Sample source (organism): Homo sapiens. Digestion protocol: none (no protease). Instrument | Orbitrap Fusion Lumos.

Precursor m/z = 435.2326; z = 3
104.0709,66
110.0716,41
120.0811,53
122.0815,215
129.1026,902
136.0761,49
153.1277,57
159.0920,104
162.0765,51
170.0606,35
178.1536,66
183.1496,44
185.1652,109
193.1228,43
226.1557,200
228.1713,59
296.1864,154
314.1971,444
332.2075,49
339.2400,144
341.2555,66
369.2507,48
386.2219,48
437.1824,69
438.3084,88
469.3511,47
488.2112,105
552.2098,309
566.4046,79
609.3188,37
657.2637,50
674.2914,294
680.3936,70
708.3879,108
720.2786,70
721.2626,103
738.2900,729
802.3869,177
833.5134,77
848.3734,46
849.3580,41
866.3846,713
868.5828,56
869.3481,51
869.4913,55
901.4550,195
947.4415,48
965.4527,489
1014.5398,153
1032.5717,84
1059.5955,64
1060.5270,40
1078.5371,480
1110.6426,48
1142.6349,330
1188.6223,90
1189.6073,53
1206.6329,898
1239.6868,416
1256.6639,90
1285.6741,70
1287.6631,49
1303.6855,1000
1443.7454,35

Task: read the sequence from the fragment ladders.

Neutral precursor mass: 1302.676 Da, from m/z 435.2326 at charge 3+.

Stepping through the y ions from the C-terminus, beginning from water plus a proton (19.018):
y 437.1824: +418.1646 = a gap of unknown composition
y 552.2098: +115.0274 = D
y 738.2900: +186.0802 = W
y 866.3846: +128.0946 = K
y 965.4527: +99.0681 = V
y 1078.5371: +113.0844 = L/I
y 1206.6329: +128.0958 = K
Last y ion to MH+: 97.05 = P

From a start of one proton (1.007), the b ions read from the N-terminal end:
b2 226.1557: +225.1484 = a gap, perhaps K + P
b3 339.2400: +113.0843 = L/I
b4 438.3084: +99.0684 = V
b5 566.4046: +128.0962 = K

Combined: PKLVKWD<gap 418.1646>. These steps give only the mass of each gap. L stands for leucine or isoleucine, which have the same mass.

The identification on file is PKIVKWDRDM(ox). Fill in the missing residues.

418.1646: RDM(ox), 418.163 by calculation
Peptide mass: 1302.675 Da (calculated).

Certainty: 99%
Fragment assignments: parent = 1303.6855, y(9) = 1206.6329, y(5) = 738.2900, y(6) = 866.3846, y(7) = 965.4527, y(8) = 1078.5371, y(9)-CH4SO = 1142.6349, y(4) = 552.2098, y(5)-CH4SO = 674.2914, b(2) = 226.1557, y(7)-CH4SO = 901.4550, y(6)-CH4SO = 802.3869, y(8)-CH4SO = 1014.5398, b(3) = 339.2400, y(4)-CH4SO = 488.2112, Imm-W = 159.0920, y(5)-NH3 = 721.2626, y(9)-H2O = 1188.6223, b(4) = 438.3084, b(5) = 566.4046, y(5)-H2O = 720.2786, y(3) = 437.1824, internal KIV = 341.2555, internal VK = 228.1713, y(9)-NH3 = 1189.6073, y(7)-H2O = 947.4415, internal KIVK = 469.3511, y(6)-H2O = 848.3734, y(6)-NH3 = 849.3580, y(8)-H2O = 1060.5270